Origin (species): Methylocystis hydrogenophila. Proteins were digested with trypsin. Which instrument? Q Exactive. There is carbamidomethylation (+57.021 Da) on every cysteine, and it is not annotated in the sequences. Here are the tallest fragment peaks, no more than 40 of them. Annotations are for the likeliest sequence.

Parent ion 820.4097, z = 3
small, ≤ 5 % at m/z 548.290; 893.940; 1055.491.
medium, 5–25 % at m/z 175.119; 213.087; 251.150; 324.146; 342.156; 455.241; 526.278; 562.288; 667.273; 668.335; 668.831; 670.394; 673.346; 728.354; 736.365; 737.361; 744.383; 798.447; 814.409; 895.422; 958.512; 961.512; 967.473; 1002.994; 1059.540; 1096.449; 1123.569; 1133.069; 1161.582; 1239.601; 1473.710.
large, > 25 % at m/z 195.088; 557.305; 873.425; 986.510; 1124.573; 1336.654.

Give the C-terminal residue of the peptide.
Arginine [R].

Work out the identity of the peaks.
y1 at 175.12; y5 at 557.31; y6 at 670.39; y7 at 798.45; y8 at 961.51; y9 at 1124.57; y10 at 1239.60; y11 at 1336.65; y11^2 at 668.83; y12 at 1473.71; y12^2 at 737.36; y15^2 at 893.94; y16^2 at 967.47; y17^2 at 1002.99; y18^2 at 1059.54; y19^2 at 1133.07; y20^2 at 1161.58; b2 at 195.09; b3 at 342.16; b4 at 455.24; b5 at 526.28; b6 at 673.35; b7 at 744.38; b8 at 873.43; b9 at 986.51; b10 at 1123.57; b10^2 at 562.29; b12^2 at 668.34; b15^2 at 895.42; y12-H2O^2 at 728.35; b3-H2O at 324.15; a9 at 958.51; p-H2O^3 at 814.41; PD internal at 213.09; IH internal at 251.15; PDYYQ internal at 667.27

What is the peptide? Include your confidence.
HGFLAFAEIHPDYYQIPVADR
Confidence: very strong

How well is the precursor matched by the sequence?
Calculated m/z: 820.4096; error: +0.1 ppm.

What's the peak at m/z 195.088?
The ion at m/z 195.088 is b2, corresponding to the first 2 residues (HG), charge 1+.